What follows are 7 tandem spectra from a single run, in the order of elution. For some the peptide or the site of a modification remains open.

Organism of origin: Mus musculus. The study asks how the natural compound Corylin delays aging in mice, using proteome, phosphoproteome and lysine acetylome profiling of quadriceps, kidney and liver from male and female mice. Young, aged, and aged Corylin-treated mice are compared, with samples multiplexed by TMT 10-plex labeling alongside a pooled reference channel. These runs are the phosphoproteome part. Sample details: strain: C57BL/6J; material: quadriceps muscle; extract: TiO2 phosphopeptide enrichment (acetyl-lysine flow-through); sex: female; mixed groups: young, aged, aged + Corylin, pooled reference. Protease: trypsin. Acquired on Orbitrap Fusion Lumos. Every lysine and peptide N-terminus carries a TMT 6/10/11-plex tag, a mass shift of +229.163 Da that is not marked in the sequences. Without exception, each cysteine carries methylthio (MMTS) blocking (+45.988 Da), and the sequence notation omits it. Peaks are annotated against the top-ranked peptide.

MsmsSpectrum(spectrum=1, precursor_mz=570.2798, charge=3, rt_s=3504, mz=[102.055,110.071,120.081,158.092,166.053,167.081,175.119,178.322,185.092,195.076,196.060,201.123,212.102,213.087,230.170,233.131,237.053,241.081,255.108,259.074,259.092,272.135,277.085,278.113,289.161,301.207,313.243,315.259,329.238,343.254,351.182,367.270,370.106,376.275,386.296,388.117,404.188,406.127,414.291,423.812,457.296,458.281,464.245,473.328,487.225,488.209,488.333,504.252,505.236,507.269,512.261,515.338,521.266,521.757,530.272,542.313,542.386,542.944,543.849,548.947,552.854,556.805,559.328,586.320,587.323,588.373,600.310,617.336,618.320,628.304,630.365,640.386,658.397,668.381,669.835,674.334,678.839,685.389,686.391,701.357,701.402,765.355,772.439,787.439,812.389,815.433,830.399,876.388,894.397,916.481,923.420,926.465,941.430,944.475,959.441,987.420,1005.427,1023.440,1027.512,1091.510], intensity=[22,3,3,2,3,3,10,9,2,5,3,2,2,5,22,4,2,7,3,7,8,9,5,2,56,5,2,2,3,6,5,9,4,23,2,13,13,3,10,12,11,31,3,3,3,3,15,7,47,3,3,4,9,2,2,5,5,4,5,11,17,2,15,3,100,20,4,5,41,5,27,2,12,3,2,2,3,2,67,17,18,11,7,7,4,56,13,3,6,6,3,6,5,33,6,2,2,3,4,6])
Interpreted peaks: 587.32 b3+, 686.39 b4+, 815.43 b5+, 289.16 y2+, 505.24 y4+, 618.32 y5+, 944.48 b6+, 458.28 b2+, 230.17 intact tag, 102.06 imm E, 701.36 y6-CH4SO+, 559.33 a3+, 404.19 y3+, 388.12 int EEM(+15.99)-H2O, 830.40 y7-CH4SO+, 658.40 a4+, 548.95 precursor-CH4SO+++, 765.36 y6+, 175.12 y1+, 272.14 y2-NH3+, 259.09 int EE, 787.44 a5+, 241.08 int EE-H2O, 259.07 int EM(+15.99)-H2O, 894.40 y7+, 1091.51 b7+, 959.44 y8-CH4SO+, 343.25 b1+, 916.48 a6+, 926.47 b6-H2O+, 277.09 int EM(+15.99), 600.31 y5-H2O+, 1027.51 b7-CH4SO+, 668.38 b4-H2O+, 488.21 y4-NH3+, 1023.44 y8+, 487.23 y4-H2O+, 406.13 int EEM(+15.99), 876.39 y7-H2O+, 315.26 a1+, 158.09 y1-NH3+, 1005.43 y8-H2O+
Matches:
1) IDEVEEM(+15.99)LTN(+0.98)NR	very high, 99%
Modifications: oxidation on M7 and deamidation on N10; Formula: C67[13C]4H118N17[15N]O28S; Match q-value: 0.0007; Protein: NADH dehydrogenase [ubiquinone] iron-sulfur protein 2, mitochondrial (Ndufs2, Q91WD5); Neutral mass: 1707.818 Da; Order not shown by the fragments: none

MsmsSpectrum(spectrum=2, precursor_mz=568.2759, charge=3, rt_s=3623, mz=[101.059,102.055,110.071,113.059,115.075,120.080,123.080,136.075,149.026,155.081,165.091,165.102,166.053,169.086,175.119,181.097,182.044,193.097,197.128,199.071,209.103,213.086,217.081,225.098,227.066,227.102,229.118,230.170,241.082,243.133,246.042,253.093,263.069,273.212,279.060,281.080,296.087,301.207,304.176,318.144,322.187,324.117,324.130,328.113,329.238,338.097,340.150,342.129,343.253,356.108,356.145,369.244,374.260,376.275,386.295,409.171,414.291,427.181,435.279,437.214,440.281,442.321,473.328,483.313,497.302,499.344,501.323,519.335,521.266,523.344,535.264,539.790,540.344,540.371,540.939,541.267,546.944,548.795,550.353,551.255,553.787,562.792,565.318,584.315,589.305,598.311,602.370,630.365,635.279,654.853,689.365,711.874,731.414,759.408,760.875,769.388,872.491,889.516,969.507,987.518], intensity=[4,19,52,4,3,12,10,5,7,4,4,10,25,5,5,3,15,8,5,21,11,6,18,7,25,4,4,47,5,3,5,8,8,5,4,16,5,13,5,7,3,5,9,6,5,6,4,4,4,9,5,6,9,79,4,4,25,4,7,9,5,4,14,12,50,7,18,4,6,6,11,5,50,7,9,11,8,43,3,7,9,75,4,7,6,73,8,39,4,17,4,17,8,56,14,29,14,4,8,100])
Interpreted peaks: 987.52 b7+, 562.79 b8++, 598.31 b9++, 759.41 b5+, 110.07 imm H, 230.17 intact tag, 630.37 b4+, 769.39 b12++, 166.05 y1+, 414.29 b2+, 102.06 imm E, 501.32 b3+, 217.08 y2-CH4SO+, 654.85 b10++, 711.87 b11++, 281.08 y2+, 473.33 a3+, 872.49 b6+, 760.88 b12-NH3++, 301.21 b1+, 483.31 b3-H2O+, 209.10 int HA, 553.79 b8-H2O++, 437.21 int LDHA, 324.13 int DHA, 602.37 a4+, 253.09 int DH, 969.51 b7-H2O+, 263.07 y2-H2O+, 546.94 precursor-CH4SO+++, 731.41 a5+, 225.10 int DH-CO, 589.31 b9-H2O++, 273.21 a1+, 386.30 a2+, 229.12 int LD, 322.19 int HAL, 243.13 int EL
Matches:
1) AISEELDHALNDM(+15.99)	very high, 99%
Modifications: oxidation on M13; Formula: C68[13C]4H116N17[15N]O27S; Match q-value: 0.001; Protein: Tropomyosin alpha-1 chain (Tpm1, P58771); Neutral mass: 1701.806 Da; Order not shown by the fragments: none

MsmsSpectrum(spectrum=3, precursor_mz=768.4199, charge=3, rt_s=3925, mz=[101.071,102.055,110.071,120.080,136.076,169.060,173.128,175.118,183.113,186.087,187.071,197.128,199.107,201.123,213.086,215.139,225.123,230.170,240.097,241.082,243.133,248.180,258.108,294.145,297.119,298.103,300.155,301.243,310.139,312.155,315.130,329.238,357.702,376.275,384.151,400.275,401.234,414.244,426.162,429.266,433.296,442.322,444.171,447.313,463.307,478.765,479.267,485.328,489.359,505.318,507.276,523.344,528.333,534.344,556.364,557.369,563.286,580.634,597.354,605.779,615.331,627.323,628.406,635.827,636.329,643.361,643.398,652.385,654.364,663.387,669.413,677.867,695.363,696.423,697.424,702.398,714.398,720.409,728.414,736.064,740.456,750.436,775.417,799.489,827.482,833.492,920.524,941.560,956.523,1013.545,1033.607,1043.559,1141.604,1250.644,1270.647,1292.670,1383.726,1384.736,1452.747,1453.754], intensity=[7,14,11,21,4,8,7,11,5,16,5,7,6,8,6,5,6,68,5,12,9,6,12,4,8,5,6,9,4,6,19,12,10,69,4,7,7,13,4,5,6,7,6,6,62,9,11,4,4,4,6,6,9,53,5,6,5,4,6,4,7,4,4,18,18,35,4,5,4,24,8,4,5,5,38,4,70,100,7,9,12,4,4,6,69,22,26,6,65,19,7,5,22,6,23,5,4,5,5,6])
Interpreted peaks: 720.41 y5+, 714.40 b5+, 376.28 y1+, 827.48 b6+, 230.17 intact tag, 956.52 b7+, 463.31 y2+, 534.34 y3+, 643.36 b4+, 920.52 y7+, 663.39 y4+, 1270.65 b10+, 1141.60 b9+, 833.49 y6+, 315.13 int QDA, 1013.55 b8+, 186.09 int GQ, 102.06 imm E, 258.11 int QE, 528.33 b3+, 243.13 int LQ(+0.98), 201.12 int LS, 101.07 imm Q, 400.28 b2+, 1033.61 y8+, 173.13 int LS-CO, 1453.75 b12-H2O+ M+1, 300.16 int DAL, 799.49 a6+, 444.17 int Q(+0.98)GQE, 240.10 int QE-H2O, 187.07 int DA, 215.14 int LQ(+0.98)-CO, 1452.75 b12-H2O+, 183.11 int LS-H2O, 1384.74 b11+ M+1, 702.40 y5-H2O+, 1383.73 b11+
Matches:
1) GLQDALQ(+0.98)GQELSLGEASK	very high, 99%
Modifications: deamidation on Q7; Formula: C93[13C]8H169N23[15N]2O35; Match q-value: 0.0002; Protein: Spectrin beta chain, erythrocytic (Sptb, P15508); Neutral mass: 2302.238 Da; Order not shown by the fragments: G1-L2

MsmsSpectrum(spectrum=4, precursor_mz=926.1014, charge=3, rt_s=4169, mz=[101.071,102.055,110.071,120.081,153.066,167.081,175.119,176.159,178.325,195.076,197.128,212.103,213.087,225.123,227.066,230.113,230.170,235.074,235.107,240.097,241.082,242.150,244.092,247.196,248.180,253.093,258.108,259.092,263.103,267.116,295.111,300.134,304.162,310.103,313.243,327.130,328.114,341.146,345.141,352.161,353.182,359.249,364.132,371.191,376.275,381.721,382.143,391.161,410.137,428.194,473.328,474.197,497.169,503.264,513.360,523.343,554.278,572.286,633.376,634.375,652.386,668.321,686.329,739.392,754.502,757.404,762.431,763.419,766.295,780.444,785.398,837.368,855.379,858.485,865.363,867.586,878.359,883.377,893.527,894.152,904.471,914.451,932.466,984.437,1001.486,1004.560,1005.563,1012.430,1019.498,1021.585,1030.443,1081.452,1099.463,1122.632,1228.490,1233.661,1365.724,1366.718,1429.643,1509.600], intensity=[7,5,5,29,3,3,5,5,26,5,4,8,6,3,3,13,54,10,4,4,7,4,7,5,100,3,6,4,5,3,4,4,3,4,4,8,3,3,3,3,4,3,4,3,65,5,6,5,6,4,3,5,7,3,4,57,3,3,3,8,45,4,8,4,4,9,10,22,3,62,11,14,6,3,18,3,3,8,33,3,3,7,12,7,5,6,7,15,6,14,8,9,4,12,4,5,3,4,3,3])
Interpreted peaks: 376.28 y1+, 780.44 y4+, 523.34 y2+, 230.17 intact tag, 652.39 y3+, 893.53 y5+, 120.08 imm F, 763.42 y4-NH3+, 865.36 b6-H2O+, 1012.43 b7-H2O+, 1021.59 y6+, 230.11 int QT, 932.47 b7-H3PO4+, 1122.63 y7+, 785.40 b6-H3PO4+, 762.43 y4-H2O+, 235.07 int SM(+15.99), 634.38 y3-H2O+, 883.38 b6+, 327.13 int DQT-H2O, 1030.44 b7+, 212.10 int QT-H2O, 686.33 b5-H3PO4+, 1005.56 y6-NH3+ M+1, 101.07 imm Q, 244.09 int DQ, 497.17 int SM(+15.99)FD, 855.38 a6+, 1004.56 y6-NH3+, 1019.50 b8-H3PO4+, 382.14 int FSM(+15.99), 410.14 int M(+15.99)FD, 258.11 int QE, 1233.66 y8-NH3+, 263.10 int FD, 381.72 y4-H2O++, 391.16 int FDQ, 102.06 imm E, 1099.46 b8-H2O+, 235.11 int FS, 242.15 int QI, 353.18 int IQE-H2O, 295.11 int M(+15.99)F, 240.10 int QE-H2O, 364.13 int FSM(+15.99)-H2O, 1366.72 y9+ M+1, 572.29 b4-H3PO4+, 1365.72 y9+, 766.30 b5-H2O+, 503.26 b3+, 345.14 int DQT, 371.19 int IQE, 359.25 y1-NH3+, 267.12 int M(+15.99)F-CO
Matches:
1) EGSS(+79.97)NVFSM(+15.99)FDQTQIQEFK	high, 95%
Modifications: phosphorylation on S4 and oxidation on M9; Formula: C113[13C]8H185N26[15N]2O42PS; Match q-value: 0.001; Protein: Myosin regulatory light chain 11 (Myl11, P97457); Neutral mass: 2775.282 Da; Order not shown by the fragments: E1-S3, S4-V6, S8-F10, D11-Q12

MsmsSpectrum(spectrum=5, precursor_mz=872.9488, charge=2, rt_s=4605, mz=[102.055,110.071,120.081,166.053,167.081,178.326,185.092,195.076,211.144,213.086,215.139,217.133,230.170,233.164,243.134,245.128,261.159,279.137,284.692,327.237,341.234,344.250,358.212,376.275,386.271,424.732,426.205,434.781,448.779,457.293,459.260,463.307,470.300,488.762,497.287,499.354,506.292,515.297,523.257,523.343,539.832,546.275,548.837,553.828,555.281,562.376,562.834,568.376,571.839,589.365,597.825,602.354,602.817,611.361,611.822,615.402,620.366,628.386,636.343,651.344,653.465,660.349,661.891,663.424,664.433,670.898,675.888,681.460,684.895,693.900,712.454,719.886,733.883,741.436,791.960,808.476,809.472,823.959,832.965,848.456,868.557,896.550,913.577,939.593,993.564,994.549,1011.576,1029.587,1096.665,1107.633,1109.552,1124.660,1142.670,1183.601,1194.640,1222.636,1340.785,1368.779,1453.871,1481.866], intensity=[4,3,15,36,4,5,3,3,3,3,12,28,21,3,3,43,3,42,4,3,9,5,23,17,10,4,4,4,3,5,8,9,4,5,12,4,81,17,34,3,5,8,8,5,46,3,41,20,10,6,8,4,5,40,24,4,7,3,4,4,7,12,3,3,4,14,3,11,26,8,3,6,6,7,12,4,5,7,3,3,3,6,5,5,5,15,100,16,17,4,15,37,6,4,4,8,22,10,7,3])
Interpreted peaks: 1011.58 b7-H3PO4+, 506.29 b7-H3PO4++, 555.28 b7++, 245.13 int PF, 279.14 y2+, 562.83 b8-H3PO4++, 611.36 b9-H3PO4++, 1124.66 b8-H3PO4+, 166.05 y1+, 523.26 y4+, 217.13 int PF-CO, 684.90 b10-H3PO4++, 611.82 b8++, 358.21 int LPF, 230.17 intact tag, 568.38 b3-H3PO4+, 1109.55 b7+, 120.08 imm F, 215.14 y2-CH4SO+, 660.35 b9++, 681.46 b4-H3PO4+, 386.27 b1+, 1368.78 b10-H3PO4+, 1222.64 b8+, 459.26 y4-CH4SO+, 546.28 b7-H2O++, 823.96 precursor-H3PO4++, 741.44 b11-H3PO4++, 896.55 b6-H3PO4+, 733.88 b10++, 602.82 b8-H2O++, 488.76 b6-H2O++, 426.21 y3+, 651.34 b9-H2O++, 499.35 b2+, 102.06 y1-CH4SO+, 1194.64 a8+, 636.34 y5+, 233.16 int FL-CO, 848.46 b5-H2O+, 448.78 b6-H3PO4++, 1481.87 b11-H3PO4+, 261.16 int FL, 211.14 int LP
Matches:
1) RLS(+79.97)LSQDLPFLM(+15.99)	very high, 98%
Modifications: phosphorylation on S3 and oxidation on M12; Formula: C72[13C]4H127N17[15N]O24PS; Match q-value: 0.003; Protein: Isoform 3 of Titin (Ttn, A2ASS6-3); Neutral mass: 1743.883 Da; Order not shown by the fragments: S3-D7

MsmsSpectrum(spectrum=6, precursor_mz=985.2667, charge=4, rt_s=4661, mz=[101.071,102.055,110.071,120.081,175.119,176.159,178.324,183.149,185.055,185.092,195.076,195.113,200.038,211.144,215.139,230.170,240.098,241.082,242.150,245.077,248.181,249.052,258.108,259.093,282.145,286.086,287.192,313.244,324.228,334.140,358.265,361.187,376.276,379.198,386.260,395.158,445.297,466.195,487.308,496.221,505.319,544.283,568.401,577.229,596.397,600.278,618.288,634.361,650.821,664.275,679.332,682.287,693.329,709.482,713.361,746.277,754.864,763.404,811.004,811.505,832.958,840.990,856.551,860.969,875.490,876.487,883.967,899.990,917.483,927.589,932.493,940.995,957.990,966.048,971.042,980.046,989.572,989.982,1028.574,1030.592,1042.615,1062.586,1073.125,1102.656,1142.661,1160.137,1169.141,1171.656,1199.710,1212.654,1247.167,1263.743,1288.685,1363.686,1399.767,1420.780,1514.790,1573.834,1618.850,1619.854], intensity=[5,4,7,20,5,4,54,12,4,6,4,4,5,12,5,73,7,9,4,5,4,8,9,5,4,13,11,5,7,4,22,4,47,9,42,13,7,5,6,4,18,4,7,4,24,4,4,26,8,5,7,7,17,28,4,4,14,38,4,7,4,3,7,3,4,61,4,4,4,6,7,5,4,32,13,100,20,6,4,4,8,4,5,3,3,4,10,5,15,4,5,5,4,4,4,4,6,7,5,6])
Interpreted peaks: 980.05 b14++, 230.17 intact tag, 876.49 y5+, 376.28 y1+, 386.26 b2+, 763.40 y4+, 709.48 b5+, 634.36 y3+, 596.40 b4+, 358.27 a2+, 989.57 y6+, 120.08 imm F, 505.32 y2+, 1199.71 y8+, 971.04 b14-H2O++, 183.15 int PI-CO, 211.14 int PI, 287.19 b1+, 1169.14 b18++, 241.08 int Q(+0.98)E-H2O, 379.20 int PPPS, 1042.62 b8+, 856.55 b6+, 324.23 int PII, 568.40 a4+, 445.30 int SK, 927.59 b7+, 1514.79 b12+, 487.31 y2-H2O+, 185.09 int PS, 989.98 y15++, 1171.66 b9+, 245.08 int DE, 941.00 y15-H3PO4++, 1247.17 b20-H3PO4++, 259.09 int Q(+0.98)E, 1028.57 b15++, 1160.14 b18-H2O++, 282.15 int PPS, 102.06 imm E, 1212.65 b19++, 1399.77 b11+, 334.14 int FAD, 195.11 int PP, 957.99 y15-CH4SO++, 1102.66 y7+
Matches:
1) GVPIIFADELDDSKPPPSSS(+79.97)M(+15.99)PLILQ(+0.98)EEK with an M+1 precursor	high, 90%
Modifications: phosphorylation on S20, oxidation on M21 and deamidation on Q26; Formula: C165[13C]12H286N34[15N]3O58PS; Protein: Dystroglycan 1 (Dag1, Q62165); Neutral mass: 3937.038 Da (M+1 peak); Order not shown by the fragments: P3-I4, L10-D11, S13-K14, P16-S18, S20-M21

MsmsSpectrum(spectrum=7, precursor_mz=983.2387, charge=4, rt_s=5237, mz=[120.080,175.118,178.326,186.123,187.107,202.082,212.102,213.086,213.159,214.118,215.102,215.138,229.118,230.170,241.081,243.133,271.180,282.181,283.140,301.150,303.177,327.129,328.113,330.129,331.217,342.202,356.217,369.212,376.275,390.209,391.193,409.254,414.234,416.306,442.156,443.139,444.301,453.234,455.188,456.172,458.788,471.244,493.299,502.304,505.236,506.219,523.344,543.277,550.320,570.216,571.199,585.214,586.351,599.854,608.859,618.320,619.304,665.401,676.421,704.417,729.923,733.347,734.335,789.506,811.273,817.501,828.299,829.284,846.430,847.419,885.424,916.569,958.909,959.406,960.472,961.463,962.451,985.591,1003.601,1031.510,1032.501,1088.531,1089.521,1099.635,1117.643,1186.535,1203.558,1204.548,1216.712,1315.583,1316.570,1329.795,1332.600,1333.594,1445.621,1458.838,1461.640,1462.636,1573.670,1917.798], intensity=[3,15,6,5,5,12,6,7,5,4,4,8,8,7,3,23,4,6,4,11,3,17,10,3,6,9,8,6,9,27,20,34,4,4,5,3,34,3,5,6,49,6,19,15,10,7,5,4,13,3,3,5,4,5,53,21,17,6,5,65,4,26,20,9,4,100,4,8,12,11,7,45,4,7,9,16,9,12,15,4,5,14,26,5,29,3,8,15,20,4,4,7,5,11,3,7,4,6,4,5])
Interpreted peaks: 817.50 b5+, 704.42 b4+, 916.57 b6+, 444.30 b2+, 1117.64 b8+, 390.21 y3+, 733.35 y6+, 243.13 int IE, 618.32 y5+, 1216.71 b9+, 175.12 y1+, 1003.60 b7+, 1088.53 y10+, 202.08 int SN, 846.43 y7+, 985.59 b7-H2O+, 301.15 y5-NH3++, 328.11 int DPN(+0.98), 505.24 y4+, 789.51 a5+, 342.20 int VIE, 960.47 y8+, 1203.56 y11+, 229.12 int LD, 215.14 int IE-CO, 356.22 int IEL, 230.17 intact tag, 959.41 y17++ M+1, 213.09 int DP, 1329.80 b10+, 1458.84 b11+, 1462.64 y13+ M+1, 456.17 int PN(+0.98)DQ, 471.24 int ELLD, 331.22 b1+, 1099.64 b8-H2O+, 676.42 a4+, 187.11 int VS, 585.21 int PN(+0.98)DQE, 1332.60 y12+, 186.12 int NV-CO, 213.16 int LV, 523.34 b3-H2O+, 214.12 int NV, 1031.51 y9+, 958.91 y17++, 416.31 a2+, 1315.58 y12-NH3+, 1461.64 y13+, 215.10 int DV, 414.23 int LVSN, 303.18 y2+, 1186.54 y11-NH3+, 330.13 int DVD, 443.14 int DPN(+0.98)D
Matches:
1) TLPYLVSNVIELLDVDPN(+0.98)DQEEDGANIDLDSQR	very low, 30%
2) TLPYLVSNVIELLDVDPNDQ(+0.98)EEDGANIDLDSQR	very low, 30%
3) TLPYLVSNVIELLDVDPNDQEEDGAN(+0.98)IDLDSQR	very low, 20%
4) TLPYLVSNVIELLDVDPNDQEEDGANIDLDSQR with an M+1 precursor	very low, 10%
Protein: 26S proteasome regulatory subunit 6A (Psmc3, O88685); Neutral mass: 3928.926 Da